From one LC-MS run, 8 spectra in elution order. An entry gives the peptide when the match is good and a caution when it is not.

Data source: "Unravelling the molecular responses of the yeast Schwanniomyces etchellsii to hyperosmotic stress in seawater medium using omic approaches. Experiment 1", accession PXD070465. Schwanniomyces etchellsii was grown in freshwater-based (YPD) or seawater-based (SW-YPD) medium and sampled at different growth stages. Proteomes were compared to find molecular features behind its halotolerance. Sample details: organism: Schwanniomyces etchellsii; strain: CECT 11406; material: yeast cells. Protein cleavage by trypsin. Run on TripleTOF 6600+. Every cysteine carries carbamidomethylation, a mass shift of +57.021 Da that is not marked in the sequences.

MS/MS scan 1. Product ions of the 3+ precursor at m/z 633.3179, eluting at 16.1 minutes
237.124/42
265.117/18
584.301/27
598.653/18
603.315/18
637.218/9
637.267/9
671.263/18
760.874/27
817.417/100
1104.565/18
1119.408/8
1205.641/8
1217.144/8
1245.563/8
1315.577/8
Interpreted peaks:
- a2, 237.124
- b2, 265.117
- y11++, 603.315
- y14++, 760.874
- y15++, 817.417
- y11, 1205.641
Likeliest peptide: TYLDEATGEQVSKSELK
Match confidence: tentative
Neutral mass: 1896.932 Da

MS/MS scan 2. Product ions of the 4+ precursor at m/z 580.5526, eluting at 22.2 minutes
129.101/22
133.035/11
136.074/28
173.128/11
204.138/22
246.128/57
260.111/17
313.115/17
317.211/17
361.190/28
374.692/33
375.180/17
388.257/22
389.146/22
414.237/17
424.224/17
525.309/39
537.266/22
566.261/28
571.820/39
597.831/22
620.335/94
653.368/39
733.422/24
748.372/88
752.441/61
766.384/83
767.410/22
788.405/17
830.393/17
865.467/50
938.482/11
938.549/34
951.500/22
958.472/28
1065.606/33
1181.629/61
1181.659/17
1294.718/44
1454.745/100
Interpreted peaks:
- y1-H2O, 129.101
- y2, 204.138
- b7-H2O++, 374.692
- b7-NH3++, 375.180
- y4, 388.257
- internal SVVQ, 414.237
- b8-H2O++, 424.224
- y5, 525.309
- y6, 653.368
- b7-H2O, 748.372
- y7, 752.441
- b7, 766.384
- b8, 865.467
- y9, 938.549
- y12, 1181.629
- y13, 1294.718
- y14, 1454.745
Likeliest peptide: VSVHNQTVCLDGASVVQHALGK
Match confidence: good
Molecular formula: C98H163N31O32S
Explained intensity: 55%
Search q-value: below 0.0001
Neutral mass: 2318.181 Da

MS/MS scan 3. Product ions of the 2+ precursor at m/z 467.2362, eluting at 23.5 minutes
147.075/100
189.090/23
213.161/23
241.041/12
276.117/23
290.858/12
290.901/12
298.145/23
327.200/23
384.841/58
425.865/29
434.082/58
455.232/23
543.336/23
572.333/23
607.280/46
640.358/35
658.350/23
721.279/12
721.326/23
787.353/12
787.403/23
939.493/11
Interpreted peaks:
- y1, 147.075
- b2, 213.161
- y2, 276.117
- b3, 327.200
- y5, 607.280
- b6-H2O, 640.358
- b6, 658.350
- y6, 721.326
- b7, 787.403
Likeliest peptide: VLNPFSEQ
Match confidence: good
Molecular formula: C42H64N10O14
Explained intensity: 49%
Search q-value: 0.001
Neutral mass: 932.458 Da

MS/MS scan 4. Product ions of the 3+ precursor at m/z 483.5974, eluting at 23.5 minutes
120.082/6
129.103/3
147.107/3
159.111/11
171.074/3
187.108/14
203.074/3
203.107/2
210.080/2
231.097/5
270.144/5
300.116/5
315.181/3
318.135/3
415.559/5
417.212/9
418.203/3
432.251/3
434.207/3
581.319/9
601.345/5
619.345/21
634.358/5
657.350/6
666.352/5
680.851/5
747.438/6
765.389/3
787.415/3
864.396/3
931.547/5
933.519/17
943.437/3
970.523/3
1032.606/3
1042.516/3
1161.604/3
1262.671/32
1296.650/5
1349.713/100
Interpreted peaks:
- immonium F, 120.082
- y1-H2O, 129.103
- a2, 159.111
- b2, 187.108
- internal TE, 231.097
- b3-H2O, 270.144
- internal WK, 315.181
- y9++, 581.319
- y5-H2O, 601.345
- y5, 619.345
- y11-H2O++, 666.352
- y6, 747.438
- y7, 933.519
- b9, 1042.516
- y10, 1262.671
- y11, 1349.713
Likeliest peptide: VSTEVWKPDLFK
Match confidence: firm
Molecular formula: C69H105N15O19
Explained intensity: 73%
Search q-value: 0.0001
Neutral mass: 1447.770 Da

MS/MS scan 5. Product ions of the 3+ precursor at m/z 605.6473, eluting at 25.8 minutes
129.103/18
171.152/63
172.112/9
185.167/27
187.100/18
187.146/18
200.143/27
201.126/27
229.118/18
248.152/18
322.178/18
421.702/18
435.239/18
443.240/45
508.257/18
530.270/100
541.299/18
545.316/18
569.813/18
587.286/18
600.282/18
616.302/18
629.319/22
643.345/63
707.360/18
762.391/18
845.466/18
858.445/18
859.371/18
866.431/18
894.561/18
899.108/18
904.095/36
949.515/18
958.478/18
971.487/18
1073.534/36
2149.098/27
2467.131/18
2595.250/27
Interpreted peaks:
- a2, 187.146
- y7++, 322.178
- y5, 443.240
- y6, 530.270
- y7, 643.345
- b9, 958.478
- y10, 971.487
Likeliest peptide: TIQLDSSVNDVLSGGPGR
Match confidence: good
Molecular formula: C75H127N23O29
Explained intensity: 28%
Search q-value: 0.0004
Neutral mass: 1813.920 Da

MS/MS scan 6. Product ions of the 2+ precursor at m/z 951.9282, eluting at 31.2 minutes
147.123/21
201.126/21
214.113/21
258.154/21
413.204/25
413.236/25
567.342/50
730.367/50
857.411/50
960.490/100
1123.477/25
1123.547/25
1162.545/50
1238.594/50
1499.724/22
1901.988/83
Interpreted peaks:
- b2, 201.126
- y6, 730.367
- y8, 960.490
- y9, 1123.547
- y10, 1238.594
Likeliest peptide: SLADDYDYVMYGTVYK
Match confidence: good
Molecular formula: C87H123N17O29S
Explained intensity: 39%
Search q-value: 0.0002
Neutral mass: 1901.842 Da

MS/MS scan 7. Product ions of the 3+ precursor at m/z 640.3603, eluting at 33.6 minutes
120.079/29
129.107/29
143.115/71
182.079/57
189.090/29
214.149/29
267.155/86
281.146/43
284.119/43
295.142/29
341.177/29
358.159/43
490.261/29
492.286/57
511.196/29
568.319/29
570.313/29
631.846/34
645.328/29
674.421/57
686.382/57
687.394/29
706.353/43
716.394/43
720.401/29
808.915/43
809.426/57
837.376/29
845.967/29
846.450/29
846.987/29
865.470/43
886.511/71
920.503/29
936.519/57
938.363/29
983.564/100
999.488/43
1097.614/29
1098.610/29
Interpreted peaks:
- immonium F, 120.079
- b2, 295.142
- y9++, 492.286
- y6, 674.421
- y8, 886.511
- b8, 936.519
- y9, 983.564
Likeliest peptide: FFASIKELPPDPLFGLK
Match confidence: good
Molecular formula: C95H143N19O23
Explained intensity: 24%
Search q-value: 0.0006
Neutral mass: 1918.059 Da

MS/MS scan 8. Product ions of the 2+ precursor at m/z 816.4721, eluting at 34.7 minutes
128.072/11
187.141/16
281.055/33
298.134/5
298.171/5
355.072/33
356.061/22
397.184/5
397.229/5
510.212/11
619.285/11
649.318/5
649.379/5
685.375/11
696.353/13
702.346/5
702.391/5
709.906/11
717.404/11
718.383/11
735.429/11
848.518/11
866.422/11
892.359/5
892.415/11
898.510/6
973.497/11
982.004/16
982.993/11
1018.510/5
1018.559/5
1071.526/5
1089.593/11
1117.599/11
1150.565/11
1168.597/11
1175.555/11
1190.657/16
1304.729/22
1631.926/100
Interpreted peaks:
- a2, 187.141
- y6, 735.429
- y7, 848.518
- y10, 1190.657
- y11, 1304.729
- parent, 1631.926
Likeliest peptide: TLINNDLLKELFAK
Match confidence: good
Molecular formula: C75H126N18O22
Explained intensity: 33%
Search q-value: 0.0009
Neutral mass: 1630.930 Da